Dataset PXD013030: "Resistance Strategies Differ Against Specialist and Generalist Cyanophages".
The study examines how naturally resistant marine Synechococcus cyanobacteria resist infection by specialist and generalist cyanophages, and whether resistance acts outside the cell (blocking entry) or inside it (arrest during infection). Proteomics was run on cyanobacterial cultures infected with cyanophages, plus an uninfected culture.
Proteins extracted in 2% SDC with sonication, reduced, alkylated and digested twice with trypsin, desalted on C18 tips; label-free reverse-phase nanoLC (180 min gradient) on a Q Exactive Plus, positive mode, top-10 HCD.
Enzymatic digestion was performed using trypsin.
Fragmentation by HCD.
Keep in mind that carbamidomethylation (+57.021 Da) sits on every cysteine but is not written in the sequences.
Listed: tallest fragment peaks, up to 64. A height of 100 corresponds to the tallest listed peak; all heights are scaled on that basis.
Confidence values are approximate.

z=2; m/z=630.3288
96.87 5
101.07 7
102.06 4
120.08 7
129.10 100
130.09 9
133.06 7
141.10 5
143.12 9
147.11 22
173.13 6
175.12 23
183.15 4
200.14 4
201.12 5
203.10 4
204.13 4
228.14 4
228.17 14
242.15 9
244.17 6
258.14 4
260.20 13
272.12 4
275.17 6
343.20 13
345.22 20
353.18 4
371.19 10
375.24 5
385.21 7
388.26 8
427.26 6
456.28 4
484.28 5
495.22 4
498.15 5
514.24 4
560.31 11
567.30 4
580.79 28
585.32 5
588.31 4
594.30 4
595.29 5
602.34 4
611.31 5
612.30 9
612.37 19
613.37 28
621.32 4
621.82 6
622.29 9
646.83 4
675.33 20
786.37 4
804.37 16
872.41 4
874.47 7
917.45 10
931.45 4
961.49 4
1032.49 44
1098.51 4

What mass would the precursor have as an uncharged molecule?
1258.643 Da, found by subtracting 1.00728 from the m/z and multiplying the difference by 2.

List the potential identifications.
VKDLEDGDLQK
ID confidence: 0.99

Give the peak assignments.
101.07 [imm. Q] | 102.06 [imm. E] | 129.10 [y1-H2O] | 130.09 [y1-NH3] | 147.11 [y1] | 228.17 [b2] | 258.14 [y2-NH3] | 275.17 [y2] | 343.20 [b3] | 388.26 [y3] | 456.28 [b4] | 560.31 [y5] | 580.79 [y10(2+)] | 585.32 [b5] | 621.32 [prec-H2O(2+)] | 621.82 [prec-NH3(2+)] | 675.33 [y6] | 786.37 [y7-H2O] | 804.37 [y7] | 872.41 [b8] | 917.45 [y8] | 1032.49 [y9]

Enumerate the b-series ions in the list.
b2, b3, b4, b5 and b8.

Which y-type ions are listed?
y1, y2, y3, y5, y6, y7, y8, y9 and y10.